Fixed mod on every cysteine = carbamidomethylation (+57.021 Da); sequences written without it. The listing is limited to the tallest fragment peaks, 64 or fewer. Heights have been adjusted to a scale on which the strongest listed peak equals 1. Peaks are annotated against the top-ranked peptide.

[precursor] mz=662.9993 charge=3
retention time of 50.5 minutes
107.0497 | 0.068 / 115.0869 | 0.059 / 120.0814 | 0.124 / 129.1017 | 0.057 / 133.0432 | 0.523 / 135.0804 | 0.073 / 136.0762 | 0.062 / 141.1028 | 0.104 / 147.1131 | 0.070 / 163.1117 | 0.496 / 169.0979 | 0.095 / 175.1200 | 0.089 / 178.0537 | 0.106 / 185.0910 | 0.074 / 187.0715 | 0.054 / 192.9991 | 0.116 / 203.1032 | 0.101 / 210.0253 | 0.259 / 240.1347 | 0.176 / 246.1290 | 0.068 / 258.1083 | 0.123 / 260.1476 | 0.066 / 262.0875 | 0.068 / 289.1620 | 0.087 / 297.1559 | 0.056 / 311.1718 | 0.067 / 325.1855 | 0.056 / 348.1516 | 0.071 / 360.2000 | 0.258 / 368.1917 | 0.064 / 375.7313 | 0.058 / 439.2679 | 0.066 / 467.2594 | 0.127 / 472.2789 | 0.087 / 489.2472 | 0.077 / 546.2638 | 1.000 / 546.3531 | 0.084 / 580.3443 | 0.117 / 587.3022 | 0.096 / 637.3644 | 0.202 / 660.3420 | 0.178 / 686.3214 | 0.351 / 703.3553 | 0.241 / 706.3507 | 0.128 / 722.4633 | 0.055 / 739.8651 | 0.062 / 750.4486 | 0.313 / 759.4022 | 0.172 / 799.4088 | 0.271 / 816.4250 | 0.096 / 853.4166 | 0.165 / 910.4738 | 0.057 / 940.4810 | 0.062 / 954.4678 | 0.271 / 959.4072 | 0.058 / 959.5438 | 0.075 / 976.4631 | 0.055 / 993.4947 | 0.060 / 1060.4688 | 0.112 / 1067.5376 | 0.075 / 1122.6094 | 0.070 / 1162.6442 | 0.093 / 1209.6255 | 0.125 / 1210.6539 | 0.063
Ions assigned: immonium C(cam) (133.0432), a2+ (141.1028), b2+ (169.0979), y1+ (175.1200), int. GE (187.0715), b3+ (240.1347), int. GEA (258.1083), int. CT (262.0875), y3+ (289.1620), int. PAAG (297.1559), b4+ (311.1718), y4+ (360.2000), b5+ (368.1917), a6+ (439.2679), b6+ (467.2594), y5+ (489.2472), y6+ (546.2638), b7+ (580.3443), b8+ (637.3644), y7-NH3+ (686.3214), y7+ (703.3553), b9+ (750.4486), y8-NH3+ (799.4088), y8+ (816.4250), b10+ (910.4738), y9+ (976.4631), y10-NH3+ (1060.4688)
Call: APAAGVLGLCTCLR(+0.98)GEAGGR
Estimated confidence: very likely, 90%
Calculated monoisotopic mass: 1985.9775 Da | Bonds covered: 17 of 19 | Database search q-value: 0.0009 | Observed mass: 1985.976 Da | Stretches of unproven order: A1-P2

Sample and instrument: Enzyme used for proteolysis: trypsin. Spectra were recorded on Q Exactive using HCD fragmentation.